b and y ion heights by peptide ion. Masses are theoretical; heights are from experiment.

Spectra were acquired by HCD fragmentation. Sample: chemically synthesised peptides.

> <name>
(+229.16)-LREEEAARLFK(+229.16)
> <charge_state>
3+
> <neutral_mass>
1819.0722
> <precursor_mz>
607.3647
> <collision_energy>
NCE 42
Mass | INTENSITY | assignment
----- | ----- | -----
250.181 | 0.040 | b(2) 2+
314.703 | 0.030 | b(3) 2+
343.254 | 0.200 | b(1)
376.276 | 1.000 | y(1)
379.224 | 0.110 | b(4) 2+
396.768 | 0.050 | y(4) 2+
432.287 | 0.080 | y(5) 2+
443.745 | 0.210 | b(5) 2+
467.805 | 0.560 | y(6) 2+
479.264 | 0.090 | b(6) 2+
499.355 | 0.120 | b(2)
514.782 | 0.120 | b(7) 2+
523.344 | 0.900 | y(2)
532.327 | 0.260 | y(7) 2+
592.833 | 0.340 | b(8) 2+
596.848 | 0.180 | y(8) 2+
628.398 | 0.080 | b(3)
636.428 | 0.660 | y(3)
649.375 | 0.040 | b(9) 2+
661.369 | 0.130 | y(9) 2+
722.909 | 0.100 | b(10) 2+
739.420 | 0.050 | y(10) 2+
757.441 | 0.150 | b(4)
886.483 | 0.180 | b(5)
957.520 | 0.060 | b(6)
1028.557 | 0.090 | b(7)

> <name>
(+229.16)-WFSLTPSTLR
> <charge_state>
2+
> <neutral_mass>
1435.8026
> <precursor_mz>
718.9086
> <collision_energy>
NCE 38
Mass | INTENSITY | assignment
----- | ----- | -----
175.119 | 1.000 | y(1)
288.203 | 0.120 | y(2)
416.250 | 0.950 | b(1)
476.283 | 0.020 | y(4)
563.318 | 0.360 | b(2)
573.336 | 0.340 | y(5)
650.350 | 0.450 | b(3)
674.383 | 0.170 | y(6)
763.434 | 0.570 | b(4)
787.467 | 0.160 | y(7)
864.482 | 0.830 | b(5)
874.499 | 0.510 | y(8)
1021.568 | 0.650 | y(9)
1048.567 | 0.080 | b(7)
1149.614 | 0.060 | b(8)

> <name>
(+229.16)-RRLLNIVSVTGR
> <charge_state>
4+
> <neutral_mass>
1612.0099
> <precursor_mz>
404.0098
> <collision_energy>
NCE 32
Mass | INTENSITY | assignment
----- | ----- | -----
175.119 | 0.110 | y(1)
232.140 | 0.080 | y(2)
294.866 | 0.290 | b(5) 3+
332.561 | 0.070 | b(6) 3+
333.188 | 0.390 | y(3)
365.583 | 0.020 | b(7) 3+
384.774 | 0.030 | b(4) 2+
394.594 | 0.030 | b(8) 3+
432.257 | 0.170 | y(4)
441.795 | 1.000 | b(5) 2+
498.337 | 0.320 | b(6) 2+
519.289 | 0.970 | y(5)
547.872 | 0.100 | b(7) 2+
591.388 | 0.110 | b(8) 2+
618.357 | 0.070 | y(6)
882.583 | 0.030 | b(5)

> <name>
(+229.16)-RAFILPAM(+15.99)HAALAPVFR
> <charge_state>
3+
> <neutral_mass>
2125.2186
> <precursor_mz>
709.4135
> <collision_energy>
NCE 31
Mass | INTENSITY | assignment
----- | ----- | -----
175.119 | 0.167 | y(1)
415.776 | 0.167 | b(5) 2+
464.303 | 0.083 | b(6) 2+
491.285 | 0.333 | y(9) 2+
499.821 | 0.250 | b(7) 2+
518.309 | 0.250 | y(4)
573.339 | 0.417 | b(8) 2+
589.346 | 0.250 | y(5)
641.868 | 0.417 | b(9) 2+
648.848 | 0.167 | y(12) 2+
702.430 | 0.417 | y(6)
705.390 | 0.083 | y(13) 2+
712.905 | 0.250 | b(11) 2+
769.447 | 0.167 | b(12) 2+
773.467 | 1.000 | y(7)
804.966 | 0.167 | b(13) 2+
830.545 | 0.250 | b(5)
844.504 | 0.750 | y(8)
981.563 | 0.250 | y(9)
998.635 | 0.167 | b(7)
1145.670 | 0.250 | b(8)